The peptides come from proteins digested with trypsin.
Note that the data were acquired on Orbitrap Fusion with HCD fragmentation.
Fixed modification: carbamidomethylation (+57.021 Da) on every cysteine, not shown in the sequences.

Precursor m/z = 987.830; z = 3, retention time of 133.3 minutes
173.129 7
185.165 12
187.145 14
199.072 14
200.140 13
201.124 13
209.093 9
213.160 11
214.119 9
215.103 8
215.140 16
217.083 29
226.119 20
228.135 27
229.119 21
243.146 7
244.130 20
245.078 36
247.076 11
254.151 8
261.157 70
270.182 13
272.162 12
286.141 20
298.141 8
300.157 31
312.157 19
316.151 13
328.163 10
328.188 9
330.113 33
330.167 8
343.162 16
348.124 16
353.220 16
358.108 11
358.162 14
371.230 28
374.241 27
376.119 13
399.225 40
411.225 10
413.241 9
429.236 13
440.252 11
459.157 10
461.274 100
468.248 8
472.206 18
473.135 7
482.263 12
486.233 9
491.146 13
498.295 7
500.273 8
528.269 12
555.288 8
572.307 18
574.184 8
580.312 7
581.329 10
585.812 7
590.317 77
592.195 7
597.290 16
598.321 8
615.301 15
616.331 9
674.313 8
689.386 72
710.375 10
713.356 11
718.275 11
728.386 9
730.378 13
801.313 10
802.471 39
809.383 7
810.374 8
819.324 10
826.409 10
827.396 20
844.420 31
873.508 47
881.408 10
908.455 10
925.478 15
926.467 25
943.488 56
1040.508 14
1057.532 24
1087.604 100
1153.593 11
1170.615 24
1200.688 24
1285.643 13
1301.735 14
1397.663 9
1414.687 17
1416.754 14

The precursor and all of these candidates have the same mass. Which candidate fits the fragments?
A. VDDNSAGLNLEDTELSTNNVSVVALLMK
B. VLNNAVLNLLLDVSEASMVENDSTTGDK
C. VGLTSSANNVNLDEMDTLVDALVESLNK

Pick C, VGLTSSANNVNLDEMDTLVDALVESLNK. Matched fragment ions of the b and y series: 1 for A, 1 for B and 21 for C.

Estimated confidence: 99%
Fragment ions: 261.157 [y2], 374.241 [y3], 461.274 [y4], 590.317 [y5], 689.386 [y6], 802.471 [y7], 873.508 [y8], 1087.604 [y10], 1200.688 [y11], 1301.735 [y12], 1416.754 [y13], 270.182 [b3], 371.230 [b4], 616.331 [b7], 730.378 [b8], 844.420 [b9], 943.488 [b10], 1057.532 [b11], 1170.615 [b12], 1285.643 [b13], 1414.687 [b14], 243.146 [y2-H2O], 244.130 [y2-NH3], 572.307 [y5-H2O], 353.220 [b4-H2O], 440.252 [b5-H2O], 598.321 [b7-H2O], 713.356 [b8-NH3], 826.409 [b9-H2O], 827.396 [b9-NH3], 925.478 [b10-H2O], 926.467 [b10-NH3], 1040.508 [b11-NH3], 1153.593 [b12-NH3], 1397.663 [b14-NH3], 173.129 [internal SL-CO], 185.165 [internal LV-CO], 187.145 [internal LT-CO], 199.072 [internal DT-H2O], 200.140 [internal NL-CO], 201.124 [internal SL], 213.160 [internal LV], 214.119 [internal NV], 215.103 [internal VD], 215.140 [internal LT], 217.083 [internal DT], 228.135 [internal NL], 229.119 [internal LD], 245.078 [internal DE], 247.076 [internal MD], 254.151 [internal GLT-H2O], 272.162 [internal GLT], 286.141 [internal VDA], 298.141 [internal VES-H2O], 300.157 [internal DAL], 312.157 [internal DTL-H2O], 316.151 [internal VES], 328.163 [internal NNV], 328.188 [internal LVD], 330.113 [internal MDT-H2O], 330.167 [internal DTL], 343.162 [internal NLD], 348.124 [internal MDT], 358.108 [internal DEM-H2O], 358.162 [internal LDE], 376.119 [internal DEM], 399.225 [internal LVDA], 413.241 [internal ALVE], 429.236 [internal DTLV], 472.206 [internal NLDE], 491.146 [internal DEMD]